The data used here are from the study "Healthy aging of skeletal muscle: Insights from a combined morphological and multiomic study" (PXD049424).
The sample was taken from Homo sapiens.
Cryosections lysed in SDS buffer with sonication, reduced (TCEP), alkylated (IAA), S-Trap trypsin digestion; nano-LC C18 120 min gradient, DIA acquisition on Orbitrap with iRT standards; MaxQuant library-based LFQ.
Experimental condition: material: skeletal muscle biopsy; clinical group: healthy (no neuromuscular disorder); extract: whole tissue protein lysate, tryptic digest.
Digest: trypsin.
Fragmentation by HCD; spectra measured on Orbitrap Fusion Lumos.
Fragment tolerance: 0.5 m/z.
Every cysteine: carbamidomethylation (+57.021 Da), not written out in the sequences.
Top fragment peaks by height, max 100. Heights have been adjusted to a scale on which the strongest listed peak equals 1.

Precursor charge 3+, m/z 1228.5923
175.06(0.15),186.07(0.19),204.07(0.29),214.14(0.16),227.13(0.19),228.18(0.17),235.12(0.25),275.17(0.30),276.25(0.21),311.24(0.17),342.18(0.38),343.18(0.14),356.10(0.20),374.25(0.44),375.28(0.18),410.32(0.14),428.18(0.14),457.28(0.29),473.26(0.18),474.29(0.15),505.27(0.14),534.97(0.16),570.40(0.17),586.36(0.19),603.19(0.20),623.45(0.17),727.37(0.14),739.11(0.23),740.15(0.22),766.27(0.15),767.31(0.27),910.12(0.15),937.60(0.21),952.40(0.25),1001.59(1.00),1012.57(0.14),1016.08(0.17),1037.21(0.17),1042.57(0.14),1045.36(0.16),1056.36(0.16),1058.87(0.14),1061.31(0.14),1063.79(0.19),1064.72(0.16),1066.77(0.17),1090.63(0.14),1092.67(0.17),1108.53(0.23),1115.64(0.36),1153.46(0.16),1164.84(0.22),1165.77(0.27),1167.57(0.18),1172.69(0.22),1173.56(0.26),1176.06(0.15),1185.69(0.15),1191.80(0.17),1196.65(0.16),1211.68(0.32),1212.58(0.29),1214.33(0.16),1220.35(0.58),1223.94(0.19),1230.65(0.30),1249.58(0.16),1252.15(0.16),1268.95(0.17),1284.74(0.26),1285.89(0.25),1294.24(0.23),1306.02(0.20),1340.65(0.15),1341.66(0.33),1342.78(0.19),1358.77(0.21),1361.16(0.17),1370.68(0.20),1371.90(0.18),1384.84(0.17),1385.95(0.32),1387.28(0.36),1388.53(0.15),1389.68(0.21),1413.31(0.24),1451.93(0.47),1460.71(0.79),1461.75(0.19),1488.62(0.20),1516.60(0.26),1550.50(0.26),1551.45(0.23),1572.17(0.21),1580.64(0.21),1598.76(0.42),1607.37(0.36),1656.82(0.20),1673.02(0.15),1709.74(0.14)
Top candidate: NVQFNYPHTSVTDVTQNNFHNYFGGSEIVVAGK
Probability: 90%
Theoretical neutral mass: 3682.7441 Da
Mass error: +3.0 ppm
Explained intensity: 21%
Measured neutral mass: 3682.755 Da
Order not shown by the fragments: N1-V2, Y6-H20, N21-F23, G25-E27, G32-K33
Ion assignments: 186.07 a2 or y2-H2O, 204.07 y2, 214.14 b2, 275.17 y3, 342.18 b3, 374.25 y4, 473.26 y5, 586.36 y6, 603.19 b5, 766.27 b6 or y21³⁺, 1172.69 b20²⁺, 1340.65 y13, 1370.68 b12-H2O, 1384.84 b23²⁺, 1413.31 b24²⁺, 1460.71 y14-NH3, 1461.75 y14-NH3 iso1, 1598.76 y29²⁺